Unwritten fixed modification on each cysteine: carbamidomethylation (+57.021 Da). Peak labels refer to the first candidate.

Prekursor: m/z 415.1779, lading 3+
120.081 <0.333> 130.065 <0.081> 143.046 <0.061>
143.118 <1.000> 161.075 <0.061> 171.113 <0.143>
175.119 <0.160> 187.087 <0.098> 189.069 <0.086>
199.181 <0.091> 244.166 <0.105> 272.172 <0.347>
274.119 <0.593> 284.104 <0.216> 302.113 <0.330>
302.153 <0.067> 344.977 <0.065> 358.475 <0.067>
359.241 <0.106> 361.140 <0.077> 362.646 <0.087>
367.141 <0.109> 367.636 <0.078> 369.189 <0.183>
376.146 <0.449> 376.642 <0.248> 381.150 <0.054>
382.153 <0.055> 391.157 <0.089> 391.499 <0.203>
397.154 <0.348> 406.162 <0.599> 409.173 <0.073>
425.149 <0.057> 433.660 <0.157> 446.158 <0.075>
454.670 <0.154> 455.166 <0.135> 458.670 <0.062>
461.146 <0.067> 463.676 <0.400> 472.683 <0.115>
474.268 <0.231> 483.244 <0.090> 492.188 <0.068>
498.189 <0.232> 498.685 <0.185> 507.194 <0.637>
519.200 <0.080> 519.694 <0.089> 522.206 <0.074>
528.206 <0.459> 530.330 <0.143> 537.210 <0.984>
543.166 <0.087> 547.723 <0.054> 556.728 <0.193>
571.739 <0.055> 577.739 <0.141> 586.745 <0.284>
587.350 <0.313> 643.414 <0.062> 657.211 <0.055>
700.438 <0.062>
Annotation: no ion series assigned
Potential peptides: unknown

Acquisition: Sample organism: Moorella thermoacetica ATCC 39073. Recorded for this sample: strain: ATCC 39073. Proteins were proteolysed with trypsin. Precursors were fragmented using HCD; instrument: Orbitrap Fusion Lumos.